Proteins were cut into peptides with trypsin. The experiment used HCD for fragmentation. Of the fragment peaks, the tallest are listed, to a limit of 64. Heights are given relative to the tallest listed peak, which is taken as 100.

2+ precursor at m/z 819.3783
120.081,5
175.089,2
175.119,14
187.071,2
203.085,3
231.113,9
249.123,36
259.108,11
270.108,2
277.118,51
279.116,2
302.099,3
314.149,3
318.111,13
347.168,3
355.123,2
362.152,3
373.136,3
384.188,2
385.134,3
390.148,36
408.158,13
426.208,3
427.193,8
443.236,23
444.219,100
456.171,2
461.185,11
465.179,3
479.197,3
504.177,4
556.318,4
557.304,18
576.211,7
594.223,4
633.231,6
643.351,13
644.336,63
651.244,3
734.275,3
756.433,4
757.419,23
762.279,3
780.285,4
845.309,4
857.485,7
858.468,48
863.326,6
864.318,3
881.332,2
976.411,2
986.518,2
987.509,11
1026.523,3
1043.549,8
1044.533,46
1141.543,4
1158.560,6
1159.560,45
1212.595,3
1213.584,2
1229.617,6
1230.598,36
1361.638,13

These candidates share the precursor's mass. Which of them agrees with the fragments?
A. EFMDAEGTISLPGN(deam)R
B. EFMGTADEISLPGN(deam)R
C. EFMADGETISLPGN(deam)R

C, sequence EFMADGETISLPGN(deam)R.

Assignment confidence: almost certain
Marked peaks:
mz,ion
120.08,imm F
175.09,int. MA-CO
175.12,y1+
187.07,int. AD
203.09,int. MA
249.12,a2+
259.11,b2-H2O+
270.11,int. PGN(deam)
277.12,b2+
279.12,int. FM
302.10,int. DGE
318.11,int. MAD
347.17,y3+
373.14,int. ADGE
390.15,b3-H2O+
408.16,b3+
426.21,y4-H2O+
427.19,y4-NH3+
444.22,y4+
461.19,b4-H2O+
465.18,int. FMAD
479.20,b4+
557.30,y5+
576.21,b5-H2O+
594.22,b5+
633.23,b6-H2O+
644.34,y6+
651.24,b6+
757.42,y7+
762.28,b7-H2O+
780.29,b7+
858.47,y8+
863.33,b8-H2O+
881.33,b8+
976.41,b9-H2O+
987.51,y9+
1026.52,y10-H2O+
1044.53,y10+
1141.54,y11-H2O+
1159.56,y11+
1212.60,y12-H2O+
1230.60,y12+
1361.64,y13+